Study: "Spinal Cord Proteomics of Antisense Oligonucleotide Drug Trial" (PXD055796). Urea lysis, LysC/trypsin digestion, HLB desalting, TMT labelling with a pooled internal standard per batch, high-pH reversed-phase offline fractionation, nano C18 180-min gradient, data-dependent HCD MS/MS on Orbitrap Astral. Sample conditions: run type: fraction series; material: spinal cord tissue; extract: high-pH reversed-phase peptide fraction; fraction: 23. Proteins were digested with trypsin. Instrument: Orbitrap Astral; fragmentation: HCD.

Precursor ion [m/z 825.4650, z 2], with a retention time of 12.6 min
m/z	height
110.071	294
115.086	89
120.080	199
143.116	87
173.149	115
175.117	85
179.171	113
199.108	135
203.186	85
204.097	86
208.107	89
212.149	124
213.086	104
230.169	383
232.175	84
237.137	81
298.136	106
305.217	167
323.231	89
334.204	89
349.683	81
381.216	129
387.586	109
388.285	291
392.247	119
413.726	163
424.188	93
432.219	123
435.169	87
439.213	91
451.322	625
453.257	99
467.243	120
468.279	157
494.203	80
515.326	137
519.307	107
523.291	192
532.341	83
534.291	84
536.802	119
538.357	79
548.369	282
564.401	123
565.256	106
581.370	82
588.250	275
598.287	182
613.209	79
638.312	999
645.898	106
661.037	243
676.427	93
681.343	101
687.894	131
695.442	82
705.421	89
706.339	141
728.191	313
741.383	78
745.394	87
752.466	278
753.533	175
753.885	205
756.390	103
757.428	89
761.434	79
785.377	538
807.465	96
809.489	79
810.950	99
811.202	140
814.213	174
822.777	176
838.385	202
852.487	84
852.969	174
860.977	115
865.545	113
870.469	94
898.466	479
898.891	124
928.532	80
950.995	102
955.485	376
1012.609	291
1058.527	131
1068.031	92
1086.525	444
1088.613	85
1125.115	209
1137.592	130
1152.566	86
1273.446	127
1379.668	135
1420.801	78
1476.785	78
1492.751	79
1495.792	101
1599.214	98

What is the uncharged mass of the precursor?
The neutral mass is 1648.915 Da, from (m/z − 1.00728) × 2.

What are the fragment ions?
451.32 y1 +K(tmtpro), 564.40 y2 +I, 695.44 y3 +M, 752.47 y4 +G, 865.55 y5 +I, 1012.61 y6 +F, 392.25 b1 +(tmtpro)-S, 523.29 b2 +M, 638.31 b3 +D, 785.38 b4 +F, 898.47 b5 +I, 955.49 b6 +G, 1086.53 b7 +M, 870.47 a5, 1058.53 a7, 120.08 imm F

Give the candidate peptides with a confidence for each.
(tmtpro)-SMDFIGMIK(tmtpro) (confident)